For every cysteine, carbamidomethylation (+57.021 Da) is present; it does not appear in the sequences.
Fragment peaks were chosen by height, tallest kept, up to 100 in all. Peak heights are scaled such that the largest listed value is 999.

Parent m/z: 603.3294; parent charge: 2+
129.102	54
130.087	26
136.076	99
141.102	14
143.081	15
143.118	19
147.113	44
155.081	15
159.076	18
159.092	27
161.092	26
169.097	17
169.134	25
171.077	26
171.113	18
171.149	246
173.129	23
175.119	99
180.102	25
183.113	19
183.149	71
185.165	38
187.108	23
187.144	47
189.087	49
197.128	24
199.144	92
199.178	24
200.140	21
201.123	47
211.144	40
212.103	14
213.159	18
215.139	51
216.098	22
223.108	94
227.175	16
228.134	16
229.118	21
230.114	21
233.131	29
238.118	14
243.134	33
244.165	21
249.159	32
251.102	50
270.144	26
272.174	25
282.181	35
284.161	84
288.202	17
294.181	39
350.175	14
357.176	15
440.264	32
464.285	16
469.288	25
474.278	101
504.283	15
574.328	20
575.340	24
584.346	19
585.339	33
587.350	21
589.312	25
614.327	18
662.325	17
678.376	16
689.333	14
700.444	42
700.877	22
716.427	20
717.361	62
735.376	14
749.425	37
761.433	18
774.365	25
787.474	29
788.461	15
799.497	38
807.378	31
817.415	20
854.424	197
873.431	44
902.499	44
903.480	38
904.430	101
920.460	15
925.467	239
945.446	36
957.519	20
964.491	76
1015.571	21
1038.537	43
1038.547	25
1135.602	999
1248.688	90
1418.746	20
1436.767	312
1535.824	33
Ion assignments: 136.076 is imm. Y; 175.119 is y1; 964.491 is y8; 817.415 is b8; 143.118 is a2; 171.113 is b2; 288.202 is y2; 504.283 is y4
Suggested sequence: GIASYPLDTIR (confidence 40%) / anything else (confidence 60%)
Measured neutral mass: 1204.644 Da

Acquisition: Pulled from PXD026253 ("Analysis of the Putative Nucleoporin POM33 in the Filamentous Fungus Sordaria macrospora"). Sample origin: Sordaria macrospora. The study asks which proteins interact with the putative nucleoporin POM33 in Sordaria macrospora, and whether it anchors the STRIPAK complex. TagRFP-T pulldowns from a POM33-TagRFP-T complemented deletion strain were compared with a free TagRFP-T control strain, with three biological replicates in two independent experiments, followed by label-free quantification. Conditions of this sample: material: mycelium; medium: biomalt maize medium (BMM), liquid; time: 3 days growth; extract: anti-TagRFP-T pulldown, in-gel tryptic digest. Digestion was done with trypsin. Data were collected on Q Exactive HF. Processing: isotope clusters collapsed and converted to charge 1; other peaks left as measured.